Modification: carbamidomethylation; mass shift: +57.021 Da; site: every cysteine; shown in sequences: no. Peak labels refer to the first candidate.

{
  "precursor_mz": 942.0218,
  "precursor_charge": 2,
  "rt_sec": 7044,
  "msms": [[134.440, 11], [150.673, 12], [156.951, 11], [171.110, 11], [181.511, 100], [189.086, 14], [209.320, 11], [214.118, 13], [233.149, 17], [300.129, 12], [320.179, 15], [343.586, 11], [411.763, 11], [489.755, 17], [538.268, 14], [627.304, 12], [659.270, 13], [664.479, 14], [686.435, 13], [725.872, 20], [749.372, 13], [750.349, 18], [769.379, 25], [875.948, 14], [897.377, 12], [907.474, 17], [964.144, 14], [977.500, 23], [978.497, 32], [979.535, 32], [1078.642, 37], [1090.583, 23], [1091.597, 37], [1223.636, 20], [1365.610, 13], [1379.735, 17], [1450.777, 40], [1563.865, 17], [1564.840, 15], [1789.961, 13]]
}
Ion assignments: 233.149 (y2); 320.179 (y3); 664.479 (b6); 1078.642 (b10); 1379.735 (b13); 1450.777 (b14); 1563.865 (b15)
Suggested sequence: KPLVIIAEDVDGEALSTL
ID confidence: very likely
Molecular formula: C84H143N19O29 | Intensity explained: 20% | Bonds covered: 6 of 17 | Protein: 60 kDa heat shock protein, mitochondrial (HSPD1, P10809) | Species: Homo sapiens | Observed mass: 1882.029 Da | Peptide ends: one end was not made by the enzyme | Order taken from the database: K1-I6, A7-V10, D11-E13, T17-L18

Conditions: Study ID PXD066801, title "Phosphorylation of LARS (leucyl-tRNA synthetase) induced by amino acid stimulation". Source species: Homo sapiens. Sample details: strain: HEK293T; material: cells; genotype: overexpression of FLAG-tagged LARS; extract: anti-FLAG affinity purification, in-gel digest of LARS band. For digestion, trypsin was used. Acquisition instrument: Orbitrap Eclipse.